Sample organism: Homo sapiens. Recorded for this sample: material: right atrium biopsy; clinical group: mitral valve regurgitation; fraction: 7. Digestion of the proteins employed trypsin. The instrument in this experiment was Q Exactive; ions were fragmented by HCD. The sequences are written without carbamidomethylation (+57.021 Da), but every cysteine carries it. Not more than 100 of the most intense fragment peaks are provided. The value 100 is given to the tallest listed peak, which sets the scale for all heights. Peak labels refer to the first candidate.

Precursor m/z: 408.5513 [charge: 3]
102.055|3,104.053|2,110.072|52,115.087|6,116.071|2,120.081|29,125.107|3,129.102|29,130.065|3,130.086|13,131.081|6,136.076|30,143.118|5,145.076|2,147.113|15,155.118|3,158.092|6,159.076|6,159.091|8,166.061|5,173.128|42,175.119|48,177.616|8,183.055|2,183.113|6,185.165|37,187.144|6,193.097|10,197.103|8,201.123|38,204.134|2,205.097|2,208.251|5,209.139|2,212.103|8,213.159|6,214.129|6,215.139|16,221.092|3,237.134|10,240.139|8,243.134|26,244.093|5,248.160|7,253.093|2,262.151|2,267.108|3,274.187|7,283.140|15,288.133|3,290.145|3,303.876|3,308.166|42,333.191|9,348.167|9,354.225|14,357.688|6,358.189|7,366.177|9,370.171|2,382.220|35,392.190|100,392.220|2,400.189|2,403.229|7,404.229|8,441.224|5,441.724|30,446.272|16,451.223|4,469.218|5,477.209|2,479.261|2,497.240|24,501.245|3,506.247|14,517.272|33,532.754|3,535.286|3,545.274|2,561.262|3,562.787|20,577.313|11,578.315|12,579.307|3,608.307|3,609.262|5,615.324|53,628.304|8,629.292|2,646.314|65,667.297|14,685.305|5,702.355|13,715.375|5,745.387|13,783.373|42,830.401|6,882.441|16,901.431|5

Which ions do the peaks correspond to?
175.119,y1
290.145,y2
403.229,y3
517.272,y4
646.314,y5
783.373,y6
392.190,y6(2+)
882.441,y7
441.724,y7(2+)
506.247,y8(2+)
562.787,y9(2+)
213.159,b2
158.092,y1-NH3
628.304,y5-H2O
629.292,y5-NH3
497.240,y8-H2O(2+)
185.165,a2
348.167,int(EVH-H2O)
366.177,int(EVH)
479.261,int(LEVH)
102.055,immonium E
110.072,immonium H

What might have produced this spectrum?
VLEVHENLDR
ID confidence: high, 99%

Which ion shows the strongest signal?
The annotation at m/z 392.190 is y6(2+), which stands for the last 6 residues (HENLDR), charge 2+.

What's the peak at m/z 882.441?
The ion at m/z 882.441 is y7, corresponding to the last 7 residues (VHENLDR), charge 1+.

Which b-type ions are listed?
b2.